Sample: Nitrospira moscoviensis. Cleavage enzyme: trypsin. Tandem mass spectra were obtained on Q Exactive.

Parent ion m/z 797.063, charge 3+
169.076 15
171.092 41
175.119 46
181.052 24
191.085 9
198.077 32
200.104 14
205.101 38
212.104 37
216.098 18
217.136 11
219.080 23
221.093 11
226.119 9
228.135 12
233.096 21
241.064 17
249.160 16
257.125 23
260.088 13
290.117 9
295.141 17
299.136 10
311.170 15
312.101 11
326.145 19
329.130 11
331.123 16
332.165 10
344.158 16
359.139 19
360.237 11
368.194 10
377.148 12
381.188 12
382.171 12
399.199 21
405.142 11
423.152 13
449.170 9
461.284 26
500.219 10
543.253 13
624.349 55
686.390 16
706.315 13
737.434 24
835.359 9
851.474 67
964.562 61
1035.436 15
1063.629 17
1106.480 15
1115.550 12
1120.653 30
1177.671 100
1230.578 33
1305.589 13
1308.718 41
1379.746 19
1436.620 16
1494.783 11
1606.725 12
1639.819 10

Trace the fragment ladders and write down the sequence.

The neutral mass is 2388.167 Da for the 3+ precursor at m/z 797.063.

For the y series, read from the C-terminus and start from water plus a proton (19.018):
y1 175.119: +156.101 = R
y2 360.237: +185.118 = K(+57.02)
y3 461.284: +101.047 = T
y4 624.349: +163.065 = Y
y5 737.434: +113.085 = L/I
y6 851.474: +114.040 = N
y7 964.562: +113.088 = L/I
y8 1063.629: +99.067 = V
y9 1120.653: +57.024 = G
y10 1177.671: +57.018 = G
y11 1308.718: +131.047 = M
y12 1379.746: +71.028 = A
y13 1494.783: +115.037 = D
Final y -> MH+: 894.39 = unidentified residues

Stepping through the b ions from the N-terminus, beginning from a proton (1.007):
b 257.125: +256.118 = a mass that would fit Q + Q
b 344.158: +87.033 = S

Given the precursor mass, the b ion at 344.158 and the y ion at 1494.783 break bonds that are 551.24 apart: unidentified residues

These steps get as far as <256.118>S<551.24>DAMGGVLNLYTK[Carbamidomethyl]R, leaving the gaps open. Leu and Ile weigh the same, so both are written L.

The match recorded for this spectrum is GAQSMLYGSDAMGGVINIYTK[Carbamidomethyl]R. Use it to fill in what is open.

GAQ accounts for the 256.118 gap (calc. 256.117).
MLYGS accounts for the 551.24 gap (calc. 551.241).
Total: 2388.157 Da calculated, 2388.167 Da from the precursor.

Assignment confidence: probable
Fragment matches:
y1	175.119
y2	360.237
y3	461.284
y4	624.349
y5	737.434
y6	851.474
y7	964.562
y8	1063.629
y9	1120.653
y10	1177.671
y11	1308.718
y12	1379.746
y13	1494.783
b3	257.125
b4	344.158
b4-H2O	326.145
internal-SM-CO	191.085
internal-AQ	200.104
internal-QS	216.098
internal-SM	219.080
internal-YG	221.093
internal-IN	228.135
internal-GSD	260.088
internal-GSDA	331.123
internal-SML	332.165
internal-SDAM	405.142
internal-YGSD	423.152